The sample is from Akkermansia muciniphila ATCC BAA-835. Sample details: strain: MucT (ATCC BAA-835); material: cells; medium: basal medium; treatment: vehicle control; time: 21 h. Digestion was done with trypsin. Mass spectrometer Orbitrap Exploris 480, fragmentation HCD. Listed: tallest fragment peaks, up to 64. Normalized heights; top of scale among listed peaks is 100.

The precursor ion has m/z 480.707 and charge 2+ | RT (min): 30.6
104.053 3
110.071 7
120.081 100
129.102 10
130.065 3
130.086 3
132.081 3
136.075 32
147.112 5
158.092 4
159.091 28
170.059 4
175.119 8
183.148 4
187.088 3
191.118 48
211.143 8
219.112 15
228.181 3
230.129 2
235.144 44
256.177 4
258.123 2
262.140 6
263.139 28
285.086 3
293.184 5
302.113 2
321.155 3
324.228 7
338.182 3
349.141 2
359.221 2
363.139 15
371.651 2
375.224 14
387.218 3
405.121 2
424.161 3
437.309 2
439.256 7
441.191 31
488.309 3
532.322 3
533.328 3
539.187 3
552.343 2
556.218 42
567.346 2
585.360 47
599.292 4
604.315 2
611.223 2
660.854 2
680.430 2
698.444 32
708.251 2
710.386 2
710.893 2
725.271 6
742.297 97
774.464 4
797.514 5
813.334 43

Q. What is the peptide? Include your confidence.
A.
1. FAWDCYR	secure, 99%

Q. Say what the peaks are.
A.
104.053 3 n/a
110.071 7 n/a
120.081 100 imm(F)
129.102 10 n/a
130.065 3 n/a
130.086 3 n/a
132.081 3 n/a
136.075 32 imm(Y)
147.112 5 n/a
158.092 4 y1-NH3
159.091 28 imm(W)
170.059 4 n/a
175.119 8 y1
183.148 4 n/a
187.088 3 n/a
191.118 48 a2
211.143 8 n/a
219.112 15 b2
228.181 3 n/a
230.129 2 int(AW-CO)
235.144 44 n/a
256.177 4 n/a
258.123 2 int(AW)
262.140 6 n/a
263.139 28 n/a
285.086 3 n/a
293.184 5 n/a
302.113 2 int(WD)
321.155 3 y2-NH3
324.228 7 n/a
338.182 3 y2
349.141 2 n/a
359.221 2 n/a
363.139 15 y5-NH3++
371.651 2 y5++
375.224 14 n/a
387.218 3 n/a
405.121 2 int(WDC)
424.161 3 y3-NH3
437.309 2 n/a
439.256 7 n/a
441.191 31 y3
488.309 3 n/a
532.322 3 n/a
533.328 3 n/a
539.187 3 y4-NH3
552.343 2 n/a
556.218 42 y4
567.346 2 n/a
585.360 47 n/a
599.292 4 n/a
604.315 2 n/a
611.223 2 n/a
660.854 2 n/a
680.430 2 n/a
698.444 32 n/a
708.251 2 n/a
710.386 2 n/a
710.893 2 n/a
725.271 6 y5-NH3
742.297 97 y5
774.464 4 n/a
797.514 5 n/a
813.334 43 y6
Probably mixed in: YVIPIIDK/2 at m/z 480.79, with 147.112 is y1, 262.140 is y2, 263.139 is b2, 375.224 is y3, 488.309 is y4, 585.360 is y5, 698.444 is y6, 797.514 is y7